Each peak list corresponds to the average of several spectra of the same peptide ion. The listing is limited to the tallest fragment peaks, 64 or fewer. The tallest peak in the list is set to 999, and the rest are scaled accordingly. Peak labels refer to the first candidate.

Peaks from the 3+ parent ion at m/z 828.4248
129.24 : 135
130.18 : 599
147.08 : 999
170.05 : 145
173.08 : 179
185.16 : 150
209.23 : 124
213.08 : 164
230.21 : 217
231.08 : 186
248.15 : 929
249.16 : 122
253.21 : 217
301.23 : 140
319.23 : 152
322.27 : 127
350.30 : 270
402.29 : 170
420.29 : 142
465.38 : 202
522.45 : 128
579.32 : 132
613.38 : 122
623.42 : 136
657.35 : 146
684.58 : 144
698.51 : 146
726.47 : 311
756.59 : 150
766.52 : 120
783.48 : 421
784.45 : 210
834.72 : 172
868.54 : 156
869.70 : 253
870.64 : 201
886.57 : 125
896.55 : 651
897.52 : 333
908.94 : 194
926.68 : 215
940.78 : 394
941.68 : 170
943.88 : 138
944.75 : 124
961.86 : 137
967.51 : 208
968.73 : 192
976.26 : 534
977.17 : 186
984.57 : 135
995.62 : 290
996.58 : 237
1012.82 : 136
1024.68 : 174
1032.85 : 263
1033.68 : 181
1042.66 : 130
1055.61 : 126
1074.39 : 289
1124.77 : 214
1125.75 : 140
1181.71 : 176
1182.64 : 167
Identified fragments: 147.08 -> y1 +Q | 248.15 -> y2 +T | 319.23 -> y3 +A | 420.29 -> y4 +T | 1042.66 -> y10 | 350.30 -> b3 +VIH | 465.38 -> b4 +D | 579.32 -> b5 +N | 726.47 -> b6 +F | 783.48 -> b7 +G | 896.55 -> b8 +I | 995.62 -> b9 +V | 1124.77 -> b10 +E | 1181.71 -> b11 +G | 940.78 -> b17++ | 976.26 -> b18++ +A | 1032.85 -> b19++ +I | 130.18 -> y1-NH3 | 230.21 -> y2-H2O | 301.23 -> y3-H2O | 402.29 -> y4-H2O | 185.16 -> a2 | 322.27 -> a3 | 868.54 -> a8 | 784.45 -> b7 M+1 | 897.52 -> b8 M+1 | 1125.75 -> b10 M+1
Ranked matches:
#1 VIHDNFGIVEGLM(ox)TTVHAITATQ - very high, 99%
Modified residues: oxidation on M13
Formula: C109H175N29O35S
Monoisotopic mass: 2482.2526 Da
Explained intensity: 58%
Backbone bonds with an ion: 16 of 22
Protein: Glyceraldehyde-3-phosphate dehydrogenase 1, cytosolic (GAPC1, P08735)
Location: 165-187
Species: Zea mays
Order not fixed by the main ion series: V1-H3, L12-M13, T14-H17

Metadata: Sampled organism(s): Zea mays. For these spectra the fragmentation method was HCD. Fragment masses are of low resolution, good to about 0.5 m/z.